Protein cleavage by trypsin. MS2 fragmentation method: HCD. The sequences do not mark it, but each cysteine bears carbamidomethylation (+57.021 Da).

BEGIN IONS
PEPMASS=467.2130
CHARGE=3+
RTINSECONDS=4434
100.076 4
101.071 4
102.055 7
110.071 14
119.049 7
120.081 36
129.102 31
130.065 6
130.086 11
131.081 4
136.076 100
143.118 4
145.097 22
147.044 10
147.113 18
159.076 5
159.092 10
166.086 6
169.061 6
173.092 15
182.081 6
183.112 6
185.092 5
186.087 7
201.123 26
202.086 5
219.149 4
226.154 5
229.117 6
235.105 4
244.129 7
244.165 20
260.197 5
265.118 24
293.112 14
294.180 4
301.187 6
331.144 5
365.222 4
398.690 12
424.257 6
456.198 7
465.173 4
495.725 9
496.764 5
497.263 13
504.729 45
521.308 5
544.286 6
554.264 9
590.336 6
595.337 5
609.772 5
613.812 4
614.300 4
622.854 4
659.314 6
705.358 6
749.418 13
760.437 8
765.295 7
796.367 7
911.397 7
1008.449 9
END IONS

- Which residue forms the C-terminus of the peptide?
  K, that is, lysine.

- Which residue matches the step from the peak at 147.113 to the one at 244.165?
  For a gap of 97.052, the match is proline (P), with residue mass 97.053.

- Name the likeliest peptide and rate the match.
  {"YEVPDHDNWPK": "99%"}

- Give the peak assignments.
  147.113: y1; 244.165: y2; 544.286: y4; 659.314: y5; 796.367: y6; 398.690: y6 2+; 911.397: y7; 456.198: y7 2+; 1008.449: y8; 504.729: y8 2+; 554.264: y9 2+; 293.112: b2; 129.102: y1-H2O; 130.086: y1-NH3; 226.154: y2-H2O; 495.725: y8-H2O 2+; 265.118: a2; 201.123: EV-CO internal; 229.117: EV internal; 465.173: PDHD internal; 765.295: PDHDNW internal; 102.055: E immonium; 110.071: H immonium; 136.076: Y immonium; 159.092: W immonium